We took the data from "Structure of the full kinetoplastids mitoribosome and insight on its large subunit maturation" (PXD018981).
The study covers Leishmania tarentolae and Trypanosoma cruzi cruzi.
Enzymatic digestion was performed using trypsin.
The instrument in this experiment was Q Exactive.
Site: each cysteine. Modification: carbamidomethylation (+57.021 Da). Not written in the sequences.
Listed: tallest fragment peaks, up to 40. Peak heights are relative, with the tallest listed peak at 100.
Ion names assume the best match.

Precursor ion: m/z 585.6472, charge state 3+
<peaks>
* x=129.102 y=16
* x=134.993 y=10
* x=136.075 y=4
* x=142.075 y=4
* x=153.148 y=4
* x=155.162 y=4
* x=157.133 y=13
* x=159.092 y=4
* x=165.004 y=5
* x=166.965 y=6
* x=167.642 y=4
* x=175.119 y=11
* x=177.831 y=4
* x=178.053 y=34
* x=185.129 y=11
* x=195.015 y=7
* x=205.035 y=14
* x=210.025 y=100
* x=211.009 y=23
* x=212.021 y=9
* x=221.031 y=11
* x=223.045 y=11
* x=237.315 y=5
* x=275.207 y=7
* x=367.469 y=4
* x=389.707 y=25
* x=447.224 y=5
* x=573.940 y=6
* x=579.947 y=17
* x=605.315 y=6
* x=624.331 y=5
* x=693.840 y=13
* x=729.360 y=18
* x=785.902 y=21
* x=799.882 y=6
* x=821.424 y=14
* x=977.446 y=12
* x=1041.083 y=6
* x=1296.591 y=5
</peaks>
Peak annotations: 275.207 y2; 693.840 y11^2+; 729.360 y12^2+; 785.902 y13^2+; 821.424 y14^2+; 185.129 b2; 129.102 y1-18; 157.133 a2; 447.224 int. LAFD; 136.075 imm Y
Hits:
1. IALAFDRYCAIGEKK (fairly high, 90%)
Mods: only the fixed ones
Formula: C79H127N21O22S
Theoretical neutral mass: 1753.9185 Da
Share of listed intensity explained: 25%
Cleavages seen: 5 of 14
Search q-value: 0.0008
Observed mass: 1753.920 Da
Residues whose order the peaks leave open: F5-E13